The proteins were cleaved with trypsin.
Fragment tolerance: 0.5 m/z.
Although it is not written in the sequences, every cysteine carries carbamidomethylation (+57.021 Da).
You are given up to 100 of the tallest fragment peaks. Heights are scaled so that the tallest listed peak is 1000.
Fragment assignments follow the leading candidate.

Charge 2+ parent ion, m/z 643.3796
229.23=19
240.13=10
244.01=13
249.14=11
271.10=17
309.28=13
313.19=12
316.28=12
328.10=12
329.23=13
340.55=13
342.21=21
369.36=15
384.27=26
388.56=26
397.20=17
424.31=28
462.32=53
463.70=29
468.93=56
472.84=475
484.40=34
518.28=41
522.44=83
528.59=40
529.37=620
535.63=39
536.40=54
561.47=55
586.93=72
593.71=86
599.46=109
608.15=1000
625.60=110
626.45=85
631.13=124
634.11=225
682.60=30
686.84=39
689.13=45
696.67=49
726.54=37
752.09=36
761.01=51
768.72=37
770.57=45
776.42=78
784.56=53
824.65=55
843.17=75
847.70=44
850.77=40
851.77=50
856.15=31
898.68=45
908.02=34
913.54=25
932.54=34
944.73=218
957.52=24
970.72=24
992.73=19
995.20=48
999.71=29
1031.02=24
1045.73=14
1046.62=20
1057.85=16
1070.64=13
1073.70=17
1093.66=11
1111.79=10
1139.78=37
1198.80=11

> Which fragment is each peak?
{"y4+": 462.32, "y5+": 561.47, "y8+": 847.70, "y9+": 944.73, "y9++": 472.84, "y10++": 529.37, "y11++": 586.93, "b3+": 342.21, "b8+": 824.65, "b10+": 992.73, "b11+": 1139.78, "parent-H2O++": 634.11}

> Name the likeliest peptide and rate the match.
1. IDIPASKVPAFK - high

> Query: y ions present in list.
y4, y5, y8, y9, y10 and y11.

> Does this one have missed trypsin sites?
No cut occurred after K7, so the count is 1.

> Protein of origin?
DNA-binding protein HU (hup, Q99U17), residues 69 to 80.

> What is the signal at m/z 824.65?
The identity of the m/z 824.65 peak is b8+: the first 8 residues (IDIPASKV), charge 1+.